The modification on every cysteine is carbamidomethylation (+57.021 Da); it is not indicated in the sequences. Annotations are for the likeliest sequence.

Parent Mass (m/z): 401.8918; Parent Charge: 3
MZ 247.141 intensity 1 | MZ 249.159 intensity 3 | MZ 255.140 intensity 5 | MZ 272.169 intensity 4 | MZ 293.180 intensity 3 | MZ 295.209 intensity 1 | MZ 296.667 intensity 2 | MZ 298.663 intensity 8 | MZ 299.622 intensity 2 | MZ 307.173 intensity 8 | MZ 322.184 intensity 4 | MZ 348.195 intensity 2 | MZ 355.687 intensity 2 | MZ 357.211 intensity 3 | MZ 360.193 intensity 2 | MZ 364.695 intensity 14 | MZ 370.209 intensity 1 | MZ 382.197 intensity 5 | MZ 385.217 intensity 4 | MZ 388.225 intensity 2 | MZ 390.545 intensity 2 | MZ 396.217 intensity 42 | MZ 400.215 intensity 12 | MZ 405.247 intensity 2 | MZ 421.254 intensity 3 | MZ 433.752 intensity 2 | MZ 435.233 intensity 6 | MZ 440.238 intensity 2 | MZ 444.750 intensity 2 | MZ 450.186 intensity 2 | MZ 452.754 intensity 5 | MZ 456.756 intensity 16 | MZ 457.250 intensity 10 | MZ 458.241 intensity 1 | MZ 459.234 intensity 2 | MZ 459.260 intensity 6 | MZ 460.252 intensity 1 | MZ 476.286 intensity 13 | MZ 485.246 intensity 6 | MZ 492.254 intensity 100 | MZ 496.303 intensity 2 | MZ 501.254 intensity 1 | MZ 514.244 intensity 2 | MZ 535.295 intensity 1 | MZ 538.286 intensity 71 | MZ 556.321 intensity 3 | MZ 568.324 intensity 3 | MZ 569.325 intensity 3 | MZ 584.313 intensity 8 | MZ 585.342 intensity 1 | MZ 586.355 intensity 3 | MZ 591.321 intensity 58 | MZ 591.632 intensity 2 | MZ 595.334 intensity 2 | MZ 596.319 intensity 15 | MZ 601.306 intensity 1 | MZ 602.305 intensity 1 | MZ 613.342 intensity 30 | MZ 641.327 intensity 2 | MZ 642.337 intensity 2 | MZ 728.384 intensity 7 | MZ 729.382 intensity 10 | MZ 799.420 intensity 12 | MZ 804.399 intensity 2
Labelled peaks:
255.140: y2-NH3
272.169: y2
298.663: b5-NH3++
307.173: b5++
322.184: internal LAH
348.195: b6-NH3++
364.695: y6++
385.217: b7++
388.225: b3-NH3
396.217: precursor-NH3+++
400.215: y7++
405.247: b3
421.254: internal LAHV
435.233: y3
456.756: y8++
458.241: b8-NH3++
459.260: b4-NH3
476.286: b4
485.246: internal YLAH
492.254: y4
538.286: y9++
591.321: y5
595.334: b5-H2O
596.319: b5-NH3
613.342: b5
728.384: y6
799.420: y7
Peptide: KYLAHVGYPR, near certain, 99%
Modifications: none; Chemical formula: C57H86N16O13; Calculated mass: 1202.6560 Da; Precursor error: -2.0 ppm; Intensity explained: 82%; Backbone bonds with an ion: 8 of 9; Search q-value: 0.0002; Taxon: Mycobacterium phage; Observed mass: 1202.654 Da; Order taken from the database: P9-R10

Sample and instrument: The sample was taken from Mycobacterium phage Bxb1. Recorded for this sample: material: purified phage particles; extract: SDS lysate, S-trap tryptic digest. Digestion was done with trypsin. Spectra from timsTOF Pro 2.